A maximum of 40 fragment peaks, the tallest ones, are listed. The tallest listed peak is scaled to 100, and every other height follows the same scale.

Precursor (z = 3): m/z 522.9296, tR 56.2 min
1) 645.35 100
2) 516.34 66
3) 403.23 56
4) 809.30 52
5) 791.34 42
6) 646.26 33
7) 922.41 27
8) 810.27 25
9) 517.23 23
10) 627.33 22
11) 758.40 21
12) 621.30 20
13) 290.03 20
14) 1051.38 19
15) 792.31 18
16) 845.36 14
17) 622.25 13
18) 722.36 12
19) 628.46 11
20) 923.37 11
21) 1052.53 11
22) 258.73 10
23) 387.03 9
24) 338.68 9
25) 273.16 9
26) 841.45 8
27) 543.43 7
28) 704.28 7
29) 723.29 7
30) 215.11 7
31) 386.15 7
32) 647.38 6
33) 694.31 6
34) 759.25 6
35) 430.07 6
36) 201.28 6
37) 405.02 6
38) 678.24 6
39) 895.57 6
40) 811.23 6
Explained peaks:
290.03 → y2 +DR
403.23 → y3 +L
516.34 → y4 +L
258.73 → y4++
645.35 → y5 +E
758.40 → y6 +L
845.36 → y7 +S
621.30 → b5
722.36 → b6 +T
809.30 → b7 +S
405.02 → b7++
922.41 → b8 +L
1051.38 → b9 +E
273.16 → y2-NH3
386.15 → y3-NH3
627.33 → y5-H2O
704.28 → b6-H2O
791.34 → b7-H2O
694.31 → a6
517.23 → y4 M+1
628.46 → y5-H2O M+1
646.26 → y5 M+1
723.29 → b6 M+1
759.25 → y6 M+1
792.31 → b7-H2O M+1
810.27 → b7 M+1
923.37 → b8 M+1
1052.53 → b9 M+1
Match: N(deam)GRYETSLELLDR, probability 95%
Modified residues: deamidation on N1
Molecular formula: C66H107N19O25
Error: -1.0 ppm
Bond coverage: 7 of 12
Order not shown by the fragments: N1-E5, D12-R13

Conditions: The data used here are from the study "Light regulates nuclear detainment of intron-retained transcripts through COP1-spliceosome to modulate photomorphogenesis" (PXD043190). The sample was obtained from Arabidopsis thaliana. Recorded for this sample: genotype: DCS6 overexpression (YFP tag); treatment: immunoprecipitation bait DCS6 (YFP tag). enzyme=trypsin. Measured on Orbitrap Fusion (HCD). The fragment scans are low resolution (about ±0.5 m/z).